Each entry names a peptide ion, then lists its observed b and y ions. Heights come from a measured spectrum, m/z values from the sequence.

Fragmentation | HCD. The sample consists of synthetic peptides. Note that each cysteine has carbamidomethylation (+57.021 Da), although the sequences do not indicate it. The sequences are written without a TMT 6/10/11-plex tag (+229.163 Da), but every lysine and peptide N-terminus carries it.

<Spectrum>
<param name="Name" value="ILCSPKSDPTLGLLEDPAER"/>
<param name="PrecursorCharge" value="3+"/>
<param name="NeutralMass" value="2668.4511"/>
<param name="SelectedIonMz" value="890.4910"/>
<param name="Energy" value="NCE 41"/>
<mz_array>472.251 680.389 175.119 343.254 456.338 616.369 1310.695 703.401 864.492 579.359 587.278 622.875 779.439 999.511 304.162 829.405 835.981 1099.611 1112.595</mz_array>
<intensity_array>1000 310 210 190 90 70 60 50 30 20 20 20 20 20 10 10 10 10 10</intensity_array>
<annotation>"y4" "b8(2+)" "y1" "b1" "b2" "b3" "y12" "b4" "b12(2+)" "b6(2+)" "y5" "b7(2+)" "b10(2+)" "y9" "y2" "y7" "b11(2+)" "b16(2+)" "y10"</annotation>
</Spectrum>

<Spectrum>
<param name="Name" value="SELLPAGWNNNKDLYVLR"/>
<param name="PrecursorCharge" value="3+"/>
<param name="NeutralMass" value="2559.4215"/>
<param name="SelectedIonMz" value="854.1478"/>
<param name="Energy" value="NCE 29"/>
<mz_array>945.015 672.413 949.512 663.419 559.329 175.119 446.245 1193.662 1001.557 1137.120 1087.586 1058.099 832.460 840.503 1006.054 739.420 860.970 897.524 1889.023 317.202 682.398 288.203 778.446 1122.621 1477.832 550.335 891.999 625.377 1083.604 1197.646 387.271 769.466 1363.790</mz_array>
<intensity_array>1000 960 750 740 540 450 350 350 240 200 190 150 140 130 130 120 120 120 120 110 110 100 100 100 90 70 70 50 50 50 40 40 40</intensity_array>
<annotation>"y14(2+)" "b4" "b13(2+)" "y5" "b3" "y1" "b2" "b17(2+)" "y15(2+)" "b16(2+)" "b15(2+)" "y16(2+)" "y11(2+)" "b6" "b14(2+)" "y10(2+)" "y12(2+)" "b7" "y14" "b1" "y9(2+)" "y2" "y6" "y17(2+)" "y10" "y4" "b12(2+)" "y8(2+)" "b8" "b9" "y3" "b5" "y9"</annotation>
</Spectrum>

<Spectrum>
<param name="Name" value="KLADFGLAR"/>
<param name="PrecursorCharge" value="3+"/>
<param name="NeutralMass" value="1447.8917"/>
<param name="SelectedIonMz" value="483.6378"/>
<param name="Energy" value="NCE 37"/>
<mz_array>545.837 443.792 563.330 175.119 602.379 517.326 294.218 862.478 637.897 749.394 350.760 386.278 678.357 416.262 1090.666 246.156 587.428 886.576 359.240 1033.645</mz_array>
<intensity_array>1000 840 800 410 250 190 140 140 130 120 100 100 100 80 50 30 30 30 20 10</intensity_array>
<annotation>"b6(2+)" "b4(2+)" "y5" "y1" "b7(2+)" "b5(2+)" "b1(2+)" "y8" "b8(2+)" "y7" "b2(2+)" "b3(2+)" "y6" "y4" "b6" "y2" "b1" "b4" "y3" "b5"</annotation>
</Spectrum>

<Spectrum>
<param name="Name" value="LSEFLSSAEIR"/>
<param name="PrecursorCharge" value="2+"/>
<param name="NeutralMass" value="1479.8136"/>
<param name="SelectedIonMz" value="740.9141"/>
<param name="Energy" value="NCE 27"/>
<mz_array>288.203 343.254 1193.625 175.119 559.329 1138.574 706.397 819.481 430.286 922.499 662.347 775.431 1306.709 488.283 906.513 993.545 1051.542 1064.583 417.246 575.315</mz_array>
<intensity_array>1000 320 290 280 150 150 80 80 70 70 50 50 50 40 40 30 30 30 20 20</intensity_array>
<annotation>"y2" "b1" "b9" "y1" "b3" "y10" "b4" "b5" "b2" "y8" "y6" "y7" "b10" "y4" "b6" "b7" "y9" "b8" "y3" "y5"</annotation>
</Spectrum>

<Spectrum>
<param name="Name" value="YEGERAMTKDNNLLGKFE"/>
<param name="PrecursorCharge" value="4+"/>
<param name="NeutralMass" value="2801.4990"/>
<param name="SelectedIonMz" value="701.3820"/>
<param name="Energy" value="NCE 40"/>
<mz_array>709.408 547.289 822.492 623.317 522.276 432.724 393.234 934.472 820.429 877.451 661.012 708.340 699.063 295.129 579.298 585.303 148.060 1163.662 970.040 698.707 761.084 991.014 1076.067</mz_array>
<intensity_array>1000 820 560 390 290 230 220 220 180 170 160 160 150 140 140 130 110 100 80 70 70 60 50</intensity_array>
<annotation>"y4" "b10(3+)" "y5" "b12(3+)" "b2" "b5(2+)" "b1" "b12(2+)" "b10(2+)" "b11(2+)" "b13(3+)" "b4" "y14(3+)" "y2" "b3" "b11(3+)" "y1" "y8" "y13(2+)" "b14(3+)" "y16(3+)" "b13(2+)" "b15(2+)"</annotation>
</Spectrum>